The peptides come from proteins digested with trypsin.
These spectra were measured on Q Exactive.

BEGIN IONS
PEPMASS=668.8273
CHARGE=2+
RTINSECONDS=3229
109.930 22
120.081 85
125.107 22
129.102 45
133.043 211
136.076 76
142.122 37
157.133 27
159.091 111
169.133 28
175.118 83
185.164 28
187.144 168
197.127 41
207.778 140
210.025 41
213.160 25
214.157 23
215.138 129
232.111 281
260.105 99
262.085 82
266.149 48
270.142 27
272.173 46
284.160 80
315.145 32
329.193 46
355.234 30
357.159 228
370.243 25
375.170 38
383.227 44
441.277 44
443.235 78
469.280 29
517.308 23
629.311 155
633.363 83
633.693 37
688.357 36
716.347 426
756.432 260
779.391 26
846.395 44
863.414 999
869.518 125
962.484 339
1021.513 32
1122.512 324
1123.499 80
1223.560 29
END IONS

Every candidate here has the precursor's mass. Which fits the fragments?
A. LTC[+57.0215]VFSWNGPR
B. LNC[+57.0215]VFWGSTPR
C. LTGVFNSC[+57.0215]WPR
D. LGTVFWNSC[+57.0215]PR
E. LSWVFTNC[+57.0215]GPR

A, namely LTC[+57.0215]VFSWNGPR.

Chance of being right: 99%
Identified fragments:
y7+ 863.414
y6+ 716.347
y8+ 962.484
y9+ 1122.512
internal-C[+57.0215]V-CO 232.111
b3-H2O+ 357.159
imm. C(cam) 133.043
a2+ 187.144
y5+ 629.311
b2+ 215.138
imm. W 159.091
internal-C[+57.0215]V 260.105
imm. F 120.081
y1+ 175.118
internal-TC[+57.0215] 262.085
y4+ 443.235
y3+ 329.193
y2+ 272.173
y7-NH3+ 846.395
b2-H2O+ 197.127
b3+ 375.170
y10+ 1223.560